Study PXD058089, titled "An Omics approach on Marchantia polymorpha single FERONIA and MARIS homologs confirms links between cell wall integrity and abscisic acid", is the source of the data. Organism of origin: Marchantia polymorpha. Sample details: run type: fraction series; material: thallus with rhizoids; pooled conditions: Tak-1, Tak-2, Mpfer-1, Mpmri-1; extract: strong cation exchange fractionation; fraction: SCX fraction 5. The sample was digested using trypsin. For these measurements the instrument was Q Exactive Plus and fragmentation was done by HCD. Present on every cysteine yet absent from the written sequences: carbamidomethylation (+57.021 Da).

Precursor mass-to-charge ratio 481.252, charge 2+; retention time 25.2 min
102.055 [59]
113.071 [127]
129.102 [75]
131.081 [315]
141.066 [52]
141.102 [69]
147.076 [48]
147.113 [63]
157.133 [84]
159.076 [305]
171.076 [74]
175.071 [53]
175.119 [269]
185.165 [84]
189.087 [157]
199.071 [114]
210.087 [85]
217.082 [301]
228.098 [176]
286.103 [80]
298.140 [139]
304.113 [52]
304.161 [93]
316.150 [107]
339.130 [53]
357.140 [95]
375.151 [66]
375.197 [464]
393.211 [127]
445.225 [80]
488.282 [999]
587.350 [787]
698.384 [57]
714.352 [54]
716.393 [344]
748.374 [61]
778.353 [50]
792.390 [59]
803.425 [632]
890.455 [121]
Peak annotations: 175.119 y1 +R | 304.161 y2 +E | 375.197 y3 +A | 488.282 y4 +L | 587.350 y5 +V | 716.393 y6 +E | 803.425 y7 +S | 890.455 y8 +S | 159.076 b2 +AS | 375.151 b4 +SE | 698.384 y6-H2O | 393.211 y7-H2O++ | 141.066 b2-H2O | 228.098 b3-H2O | 357.140 b4-H2O | 131.081 a2 | 147.076 int(SS-CO) | 175.071 int(SS) | 189.087 int(SE-CO) | 199.071 int(SE-H2O) | 217.082 int(SE) | 286.103 int(SSE-H2O) | 298.140 int(SEV-H2O) | 304.113 int(SSE) | 316.150 int(SEV) | 102.055 E immonium
Potential peptides: {"ASSEVLAER": "99%"}
Formula: C39H68N12O16 | Calculated monoisotopic mass: 960.4876 Da | Stretches of unproven order: none